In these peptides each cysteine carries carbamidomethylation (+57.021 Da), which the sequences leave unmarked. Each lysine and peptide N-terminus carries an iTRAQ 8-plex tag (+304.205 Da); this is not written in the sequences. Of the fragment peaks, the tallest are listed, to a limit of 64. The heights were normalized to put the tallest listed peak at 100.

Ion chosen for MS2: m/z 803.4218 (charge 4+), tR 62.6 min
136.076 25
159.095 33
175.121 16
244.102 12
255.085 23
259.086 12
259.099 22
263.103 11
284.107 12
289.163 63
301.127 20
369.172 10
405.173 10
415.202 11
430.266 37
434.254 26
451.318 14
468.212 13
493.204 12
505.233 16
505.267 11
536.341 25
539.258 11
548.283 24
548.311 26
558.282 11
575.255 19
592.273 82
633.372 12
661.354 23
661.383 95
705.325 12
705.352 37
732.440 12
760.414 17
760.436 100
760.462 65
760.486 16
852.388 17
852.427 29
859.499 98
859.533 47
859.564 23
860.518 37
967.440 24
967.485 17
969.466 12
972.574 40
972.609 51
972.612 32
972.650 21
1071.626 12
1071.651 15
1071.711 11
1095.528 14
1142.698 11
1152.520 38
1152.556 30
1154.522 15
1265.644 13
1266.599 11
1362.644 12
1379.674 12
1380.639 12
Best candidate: ENLVVLVASTSEVWNLGQDFISTDNR
Reliability: 99%
Molecular formula: C134[13C]7H224N37[15N]O47
Cleavages seen: 18 of 25
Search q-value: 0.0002
Protein: Uncharacterized protein (Ahy_A01g004696, A0A445EWU9)
Taxon: Arachis hypogaea
Stretches of unproven order: S9-W14, N15-L16, T23-D24
Assignments:
y1: 175.12
y2: 289.16
y4: 505.23
y5: 592.27
y6: 705.35
y7: 852.43
y8: 967.44
y9: 1095.53
y10: 1152.52
y12: 1379.67
b1: 434.25
b2: 548.31
b3: 661.38
b4: 760.46
b5: 859.53
b6: 972.61
b7: 1071.65
b8: 1142.70
y5-NH3: 575.26
y9-H2O(2+): 539.26
y12-NH3: 1362.64
int DF: 263.10
int EVW: 415.20
imm. W: 159.10

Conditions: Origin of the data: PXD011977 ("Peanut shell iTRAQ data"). The sample was sourced from Arachis hypogaea. The sample: run type: fraction series; material: shell; extract: high-pH reversed-phase peptide fraction; itraq channels: mixed treatment conditions. Peptides were generated by digestion with trypsin. Spectrometer: TripleTOF 5600.